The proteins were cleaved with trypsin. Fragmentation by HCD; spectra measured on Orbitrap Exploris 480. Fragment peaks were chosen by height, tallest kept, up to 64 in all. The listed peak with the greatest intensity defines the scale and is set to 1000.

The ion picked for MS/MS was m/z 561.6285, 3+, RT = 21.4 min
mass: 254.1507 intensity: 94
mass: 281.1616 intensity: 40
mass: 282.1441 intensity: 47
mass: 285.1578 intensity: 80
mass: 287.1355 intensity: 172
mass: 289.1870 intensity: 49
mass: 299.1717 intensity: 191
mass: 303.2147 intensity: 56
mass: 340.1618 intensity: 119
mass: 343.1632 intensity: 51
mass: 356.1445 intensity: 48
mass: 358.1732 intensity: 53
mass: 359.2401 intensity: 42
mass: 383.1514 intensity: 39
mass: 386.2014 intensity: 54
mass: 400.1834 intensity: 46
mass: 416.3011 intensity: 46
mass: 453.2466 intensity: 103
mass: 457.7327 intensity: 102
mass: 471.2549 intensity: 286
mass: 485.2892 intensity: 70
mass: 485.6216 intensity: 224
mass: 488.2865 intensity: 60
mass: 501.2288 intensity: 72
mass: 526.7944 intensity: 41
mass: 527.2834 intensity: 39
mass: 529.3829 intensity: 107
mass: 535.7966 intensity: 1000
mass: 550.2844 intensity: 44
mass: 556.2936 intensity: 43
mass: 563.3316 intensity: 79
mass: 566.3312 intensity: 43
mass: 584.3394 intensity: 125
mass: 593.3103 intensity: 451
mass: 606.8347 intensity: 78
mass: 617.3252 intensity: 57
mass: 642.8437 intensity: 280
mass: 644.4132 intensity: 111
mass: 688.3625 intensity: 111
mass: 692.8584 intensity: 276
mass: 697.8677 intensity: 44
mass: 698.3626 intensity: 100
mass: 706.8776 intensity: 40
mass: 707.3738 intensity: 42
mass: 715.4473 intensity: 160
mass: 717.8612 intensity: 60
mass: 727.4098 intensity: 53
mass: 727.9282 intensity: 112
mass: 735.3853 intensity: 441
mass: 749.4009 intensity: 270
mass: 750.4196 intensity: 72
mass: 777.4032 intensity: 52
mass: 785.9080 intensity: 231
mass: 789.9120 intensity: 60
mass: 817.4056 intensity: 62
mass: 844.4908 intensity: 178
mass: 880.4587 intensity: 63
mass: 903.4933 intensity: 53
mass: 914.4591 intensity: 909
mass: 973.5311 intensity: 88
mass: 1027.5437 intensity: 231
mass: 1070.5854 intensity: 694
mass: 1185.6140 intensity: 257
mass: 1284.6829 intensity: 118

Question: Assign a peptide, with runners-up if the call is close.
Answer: NALGDGKLPEAEEALR
Probability correct: 0.99

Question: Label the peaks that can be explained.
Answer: y8 914.4591, y4-NH3 471.2549, y13(2+) 692.8584, y14(2+) 749.4009, y9 1027.5437, b3 299.1717, y6 688.3625, y8(2+) 457.7327, y11(2+) 606.8347, y7 817.4056, y4 488.2865, y5 617.3252, int. GDGK 358.1732, int. LGDG 343.1632, b3-NH3 282.1441, y3 359.2401, b3-H2O 281.1616

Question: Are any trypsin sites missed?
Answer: The missed-cleavage count is 1, with no cut after K7.